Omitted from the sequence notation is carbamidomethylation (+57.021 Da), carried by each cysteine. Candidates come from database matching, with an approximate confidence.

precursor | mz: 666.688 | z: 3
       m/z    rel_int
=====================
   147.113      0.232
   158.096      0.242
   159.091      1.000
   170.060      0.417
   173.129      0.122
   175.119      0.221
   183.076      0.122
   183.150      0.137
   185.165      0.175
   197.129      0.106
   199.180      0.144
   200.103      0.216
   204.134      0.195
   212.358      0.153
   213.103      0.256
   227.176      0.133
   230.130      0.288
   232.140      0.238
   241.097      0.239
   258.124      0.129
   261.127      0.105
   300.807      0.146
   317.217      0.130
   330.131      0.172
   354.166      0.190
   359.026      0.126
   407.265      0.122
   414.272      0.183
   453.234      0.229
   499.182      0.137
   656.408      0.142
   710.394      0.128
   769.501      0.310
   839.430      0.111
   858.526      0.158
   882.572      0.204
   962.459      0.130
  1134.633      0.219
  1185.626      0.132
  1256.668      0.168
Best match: WAEELIAAFKEHQQLGK
Probability: 99%
PTMs: none
Bond coverage: 8 of 16
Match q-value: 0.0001
From protein: Citramalyl-CoA lyase, mitochondrial (Clybl, Q5I0K3)
Neutral mass: 1997.042 Da
Residues whose order the peaks leave open: W1-A2, E3-I6, A8-K10, H12-Q14
Identified fragments:
147.113 y1
159.091 imm W
204.134 y2
230.130 a2
258.124 b2
317.217 y3
330.131 internal AEE
710.394 y6
839.430 y7
1185.626 y10
1256.668 y11

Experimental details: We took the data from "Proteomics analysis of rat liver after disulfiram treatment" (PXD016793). Taxon: Rattus norvegicus. Conditions of this sample: strain: Sprague-Dawley; material: liver; treatment: disulfiram; dose: 100 mg/kg body weight; medium: standard diet; time: 12 weeks. Digestion protease: trypsin. Tandem mass spectra were obtained on Q Exactive by means of HCD fragmentation.